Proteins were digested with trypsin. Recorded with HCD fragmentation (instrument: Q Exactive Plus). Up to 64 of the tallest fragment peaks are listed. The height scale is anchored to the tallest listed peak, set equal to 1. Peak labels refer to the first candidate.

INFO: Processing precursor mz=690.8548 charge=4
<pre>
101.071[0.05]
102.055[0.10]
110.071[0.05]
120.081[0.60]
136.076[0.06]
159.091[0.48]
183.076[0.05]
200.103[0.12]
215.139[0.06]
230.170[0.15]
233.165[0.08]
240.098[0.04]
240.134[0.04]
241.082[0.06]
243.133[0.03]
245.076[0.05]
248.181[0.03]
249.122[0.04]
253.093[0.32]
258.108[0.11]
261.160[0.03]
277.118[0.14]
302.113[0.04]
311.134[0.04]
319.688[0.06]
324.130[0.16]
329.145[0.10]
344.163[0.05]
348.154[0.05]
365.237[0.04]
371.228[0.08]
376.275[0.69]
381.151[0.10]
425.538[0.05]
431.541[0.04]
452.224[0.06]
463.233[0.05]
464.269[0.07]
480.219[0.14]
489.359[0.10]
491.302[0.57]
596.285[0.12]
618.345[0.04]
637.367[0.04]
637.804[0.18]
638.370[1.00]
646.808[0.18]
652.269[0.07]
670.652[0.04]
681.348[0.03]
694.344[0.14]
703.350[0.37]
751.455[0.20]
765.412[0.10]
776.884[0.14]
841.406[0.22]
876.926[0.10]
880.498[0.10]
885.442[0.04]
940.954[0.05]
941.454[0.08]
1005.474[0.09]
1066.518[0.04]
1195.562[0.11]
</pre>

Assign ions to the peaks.
immonium Q 101.071; immonium E 102.055; immonium H 110.071; immonium F 120.081; immonium Y 136.076; internal-AQ 200.103; internal-TL 215.139; whole tag 230.170; internal-LF-CO 233.165; internal-QE-H2O 240.098; internal-EI 243.133; internal-FE-CO 249.122; internal-QE 258.108; internal-LF 261.160; internal-FE 277.118; internal-EAQ-H2O 311.134; y3++ 319.688; internal-EAQ 329.145; internal-FEA 348.154; y1 376.275; y2 491.302; b9++ 596.285; b10-H2O++ 637.804; y3 638.370; b10++ 646.808; b11-H2O++ 694.344; b11++ 703.350; y4 751.455; b12++ 776.884; b13++ 841.406; b14++ 876.926; y5 880.498; b15++ 940.954; b15++ isotope 941.454; b16++ 1005.474

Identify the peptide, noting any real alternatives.
(+229.16)-DHAGVGDFYTLFEAQEIFDK(+229.16) (firm, 99%)

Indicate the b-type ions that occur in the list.
b9, b10, b11, b12, b13, b14, b15 and b16.

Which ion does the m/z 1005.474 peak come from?
The peak at m/z 1005.474 is b16++: the first 16 residues (DHAGVGDFYTLFEAQE), charge 2+.

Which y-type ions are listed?
y1, y2, y3, y4 and y5.